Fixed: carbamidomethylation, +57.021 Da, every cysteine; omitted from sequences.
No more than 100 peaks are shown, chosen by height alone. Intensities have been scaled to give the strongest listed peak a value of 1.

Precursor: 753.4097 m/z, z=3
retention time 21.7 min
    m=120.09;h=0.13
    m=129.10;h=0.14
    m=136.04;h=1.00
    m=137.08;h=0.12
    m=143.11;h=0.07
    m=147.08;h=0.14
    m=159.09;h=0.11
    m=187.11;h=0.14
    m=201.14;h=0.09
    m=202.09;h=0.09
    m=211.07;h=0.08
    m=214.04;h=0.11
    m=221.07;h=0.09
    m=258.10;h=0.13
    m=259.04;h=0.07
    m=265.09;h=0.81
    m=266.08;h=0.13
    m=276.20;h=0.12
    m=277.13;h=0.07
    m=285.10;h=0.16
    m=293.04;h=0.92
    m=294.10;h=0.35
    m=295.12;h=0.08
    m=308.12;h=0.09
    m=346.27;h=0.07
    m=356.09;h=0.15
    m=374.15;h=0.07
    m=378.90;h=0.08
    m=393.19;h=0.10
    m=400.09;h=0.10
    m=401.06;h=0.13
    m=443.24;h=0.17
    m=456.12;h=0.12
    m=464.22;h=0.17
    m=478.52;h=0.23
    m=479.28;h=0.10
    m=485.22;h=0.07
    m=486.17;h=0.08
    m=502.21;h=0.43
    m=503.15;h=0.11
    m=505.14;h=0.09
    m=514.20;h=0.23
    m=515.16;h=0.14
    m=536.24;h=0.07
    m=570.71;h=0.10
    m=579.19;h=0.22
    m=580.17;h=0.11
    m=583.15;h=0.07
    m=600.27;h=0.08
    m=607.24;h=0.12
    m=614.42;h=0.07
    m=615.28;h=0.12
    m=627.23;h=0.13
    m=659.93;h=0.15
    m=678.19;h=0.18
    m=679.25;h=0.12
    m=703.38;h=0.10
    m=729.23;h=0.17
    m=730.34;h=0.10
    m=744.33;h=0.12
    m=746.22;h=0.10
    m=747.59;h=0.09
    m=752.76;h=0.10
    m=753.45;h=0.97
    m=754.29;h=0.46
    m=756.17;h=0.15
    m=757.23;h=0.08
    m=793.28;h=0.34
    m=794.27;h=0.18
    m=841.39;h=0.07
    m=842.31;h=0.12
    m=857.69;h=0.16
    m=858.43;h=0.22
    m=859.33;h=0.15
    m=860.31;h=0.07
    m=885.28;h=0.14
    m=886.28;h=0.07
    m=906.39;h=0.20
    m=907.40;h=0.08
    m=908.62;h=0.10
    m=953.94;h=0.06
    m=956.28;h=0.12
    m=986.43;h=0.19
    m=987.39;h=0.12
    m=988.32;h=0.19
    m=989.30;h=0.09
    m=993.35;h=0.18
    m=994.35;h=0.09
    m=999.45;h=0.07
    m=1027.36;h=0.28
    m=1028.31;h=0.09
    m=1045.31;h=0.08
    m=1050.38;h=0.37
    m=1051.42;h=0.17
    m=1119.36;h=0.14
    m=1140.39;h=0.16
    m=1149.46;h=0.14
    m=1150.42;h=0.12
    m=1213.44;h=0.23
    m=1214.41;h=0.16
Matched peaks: y3 +KPR (400.09); y5 +TV (600.27); y13²⁺ (659.93); y14²⁺ +S (703.38); y15³⁺ +V (502.21); y18²⁺ +TPL (908.62); b2 +VN (214.04); b3 +A (285.10); b3²⁺ (143.11); b4 +A (356.09); b5 +S (443.24); y8-H2O (841.39); parent-H2O³⁺ (747.59); imm F (120.09)
Interpretation: VNAASTPLVSPAGSFSTATVKPR, probable
Elemental formula: C99H164N28O32
Monoisotopic mass: 2257.2066 Da
Mass error: +0.3 ppm
Share of listed intensity explained: 11%
Organism: Drosophila melanogaster
Measured neutral mass: 2257.207 Da

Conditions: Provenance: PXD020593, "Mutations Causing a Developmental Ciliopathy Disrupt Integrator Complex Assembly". Organisms in this study: Drosophila melanogaster and Homo sapiens. Sample details: strain: S2. Protein digestion was performed with trypsin. Run on Orbitrap Fusion. Fragment tolerance: 0.5 m/z.